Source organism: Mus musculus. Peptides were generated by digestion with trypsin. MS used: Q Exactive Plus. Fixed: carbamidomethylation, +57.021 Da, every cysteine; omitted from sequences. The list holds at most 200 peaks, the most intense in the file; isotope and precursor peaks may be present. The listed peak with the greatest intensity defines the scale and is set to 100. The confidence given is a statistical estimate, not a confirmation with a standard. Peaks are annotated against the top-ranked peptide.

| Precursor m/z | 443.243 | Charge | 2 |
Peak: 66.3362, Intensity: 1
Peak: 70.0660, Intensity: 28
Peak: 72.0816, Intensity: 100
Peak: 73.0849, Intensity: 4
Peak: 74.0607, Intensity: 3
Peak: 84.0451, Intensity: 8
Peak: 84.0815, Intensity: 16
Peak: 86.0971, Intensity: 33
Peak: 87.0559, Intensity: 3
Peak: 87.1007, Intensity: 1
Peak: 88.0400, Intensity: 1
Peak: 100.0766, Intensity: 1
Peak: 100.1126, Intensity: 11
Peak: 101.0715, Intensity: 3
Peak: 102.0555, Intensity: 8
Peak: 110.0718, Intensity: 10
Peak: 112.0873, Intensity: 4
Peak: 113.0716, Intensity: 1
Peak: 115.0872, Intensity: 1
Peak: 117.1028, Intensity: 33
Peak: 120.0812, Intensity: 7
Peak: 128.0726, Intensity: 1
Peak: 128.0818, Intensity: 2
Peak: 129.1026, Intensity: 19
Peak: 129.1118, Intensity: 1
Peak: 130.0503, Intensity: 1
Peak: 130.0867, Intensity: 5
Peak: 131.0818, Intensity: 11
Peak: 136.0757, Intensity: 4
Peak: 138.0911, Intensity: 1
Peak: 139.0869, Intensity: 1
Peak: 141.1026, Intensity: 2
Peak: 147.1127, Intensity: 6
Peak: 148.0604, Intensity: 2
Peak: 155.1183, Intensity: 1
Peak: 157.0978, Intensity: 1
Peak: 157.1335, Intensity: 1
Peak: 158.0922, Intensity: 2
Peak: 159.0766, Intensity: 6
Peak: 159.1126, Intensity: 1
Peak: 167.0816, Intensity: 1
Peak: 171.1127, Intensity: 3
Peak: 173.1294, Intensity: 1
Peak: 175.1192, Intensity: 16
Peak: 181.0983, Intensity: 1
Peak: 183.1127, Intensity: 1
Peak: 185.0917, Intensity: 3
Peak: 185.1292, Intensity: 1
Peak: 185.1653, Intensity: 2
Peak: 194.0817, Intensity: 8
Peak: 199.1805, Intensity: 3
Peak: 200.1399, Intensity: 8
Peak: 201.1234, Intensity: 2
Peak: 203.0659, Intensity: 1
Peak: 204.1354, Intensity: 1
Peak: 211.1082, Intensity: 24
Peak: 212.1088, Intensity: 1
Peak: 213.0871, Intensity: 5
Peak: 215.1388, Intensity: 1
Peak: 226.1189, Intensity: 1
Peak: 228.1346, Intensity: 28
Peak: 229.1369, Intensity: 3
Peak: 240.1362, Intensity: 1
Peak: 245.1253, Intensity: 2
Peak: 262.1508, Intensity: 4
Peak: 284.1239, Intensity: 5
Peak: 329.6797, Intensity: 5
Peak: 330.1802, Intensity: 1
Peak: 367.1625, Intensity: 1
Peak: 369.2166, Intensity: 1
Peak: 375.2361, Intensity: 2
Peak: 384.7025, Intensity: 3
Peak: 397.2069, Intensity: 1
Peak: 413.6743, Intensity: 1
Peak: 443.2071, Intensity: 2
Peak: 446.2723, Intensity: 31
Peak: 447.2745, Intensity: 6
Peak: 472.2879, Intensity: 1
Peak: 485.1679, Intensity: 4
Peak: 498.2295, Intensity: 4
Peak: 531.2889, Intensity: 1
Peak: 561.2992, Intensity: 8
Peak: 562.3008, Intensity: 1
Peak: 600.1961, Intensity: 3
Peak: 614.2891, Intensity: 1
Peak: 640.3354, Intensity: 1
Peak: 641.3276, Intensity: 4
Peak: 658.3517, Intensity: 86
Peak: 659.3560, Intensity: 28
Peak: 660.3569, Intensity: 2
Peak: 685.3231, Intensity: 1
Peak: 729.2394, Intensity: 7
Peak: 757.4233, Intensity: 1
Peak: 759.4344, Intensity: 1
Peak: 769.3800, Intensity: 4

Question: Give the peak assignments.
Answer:
175.1192: y1
262.1508: y2
375.2361: y3
446.2723: y4
561.2992: y5
658.3517: y6
329.6797: y6++
228.1346: b2
158.0922: y1-NH3
245.1253: y2-NH3
640.3354: y6-H2O
641.3276: y6-NH3
769.3800: y7-NH3
384.7025: y7-H2O++
211.1082: b2-NH3
200.1399: a2
157.1335: internal-AI-CO
173.1294: internal-IS-CO
183.1127: internal-IS-H2O
185.0917: internal-PD-CO
185.1292: internal-AI
201.1234: internal-IS
213.0871: internal-PD
226.1189: internal-QP
284.1239: internal-PDA
397.2069: internal-PDAI
70.0660: immonium P
72.0816: immonium V
84.0451: immonium Q-NH3
86.0971: immonium L/I
88.0400: immonium D
101.0715: immonium Q
112.0873: immonium R-NH3
129.1118: immonium R
73.0849: immonium V isotope
87.1007: immonium L/I isotope
229.1369: b2 isotope
330.1802: y6++ isotope
447.2745: y4 isotope
562.3008: y5 isotope
659.3560: y6 isotope
660.3569: y6 2nd isotope

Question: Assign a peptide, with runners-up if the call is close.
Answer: VQPDAISR (prob. 99%)

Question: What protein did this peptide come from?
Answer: Myotubularin-related protein 5 (Sbf1, Q6ZPE2), residues 1645 to 1652.

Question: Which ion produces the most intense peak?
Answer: m/z 72.0816 corresponds to immonium V, i.e. the immonium ion of valine.

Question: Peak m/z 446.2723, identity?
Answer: m/z 446.2723 represents y4, namely the last 4 residues (AISR), charge 1+.

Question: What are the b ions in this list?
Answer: b2.